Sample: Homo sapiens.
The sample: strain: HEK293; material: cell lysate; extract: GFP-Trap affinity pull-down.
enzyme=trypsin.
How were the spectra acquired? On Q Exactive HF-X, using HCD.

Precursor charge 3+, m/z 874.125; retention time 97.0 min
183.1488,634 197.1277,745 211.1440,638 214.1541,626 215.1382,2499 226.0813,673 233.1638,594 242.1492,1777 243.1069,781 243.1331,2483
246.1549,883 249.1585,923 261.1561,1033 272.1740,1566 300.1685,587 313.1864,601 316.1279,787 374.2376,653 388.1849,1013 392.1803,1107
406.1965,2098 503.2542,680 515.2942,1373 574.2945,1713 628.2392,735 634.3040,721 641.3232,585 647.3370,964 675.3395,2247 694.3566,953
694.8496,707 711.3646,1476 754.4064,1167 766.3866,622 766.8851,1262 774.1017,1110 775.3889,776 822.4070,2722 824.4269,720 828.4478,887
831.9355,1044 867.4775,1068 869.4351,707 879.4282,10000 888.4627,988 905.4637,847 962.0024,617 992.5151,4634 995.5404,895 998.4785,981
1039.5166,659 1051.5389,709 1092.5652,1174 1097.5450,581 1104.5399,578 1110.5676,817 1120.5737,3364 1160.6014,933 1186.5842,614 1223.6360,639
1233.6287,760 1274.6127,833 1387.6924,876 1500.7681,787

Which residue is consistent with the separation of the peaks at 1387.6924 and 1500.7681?
Spacing 113.0757 -> leucine or isoleucine (L/I), residue mass 113.0841.

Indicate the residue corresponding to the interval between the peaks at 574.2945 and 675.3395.
Gap 101.0450: threonine (T), residue mass 101.0477.

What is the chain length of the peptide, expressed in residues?
A total of 23 residues.

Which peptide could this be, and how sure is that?
  ELYIDPSKVDNLLQLGFTAQEAR [99%]

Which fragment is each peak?
879.4282 [y8] | 992.5151 [y9] | 1120.5737 [y10] | 822.4070 [y7] | 215.1382 [a2] | 243.1331 [b2] | 675.3395 [y6] | 406.1965 [b3] | 242.1492 [int(LQ)] | 574.2945 [y5] | 392.1803 [int(YID)] | 388.1849 [b3-H2O] | 694.3566 [b12²⁺] | 246.1549 [y2] | 1387.6924 [b12] | 1274.6127 [b11] | 1500.7681 [b13] | 634.3040 [b5] | 1051.5389 [y19²⁺] | 503.2542 [y4] | 1223.6360 [b22²⁺] | 214.1541 [int(LQ-CO)] | 313.1864 [int(PSK)] | 641.3232 [int(PSKVDN)]

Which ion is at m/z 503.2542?
The ion observed at m/z 503.2542 is y4. It represents the last 4 residues (QEAR), charge 1+.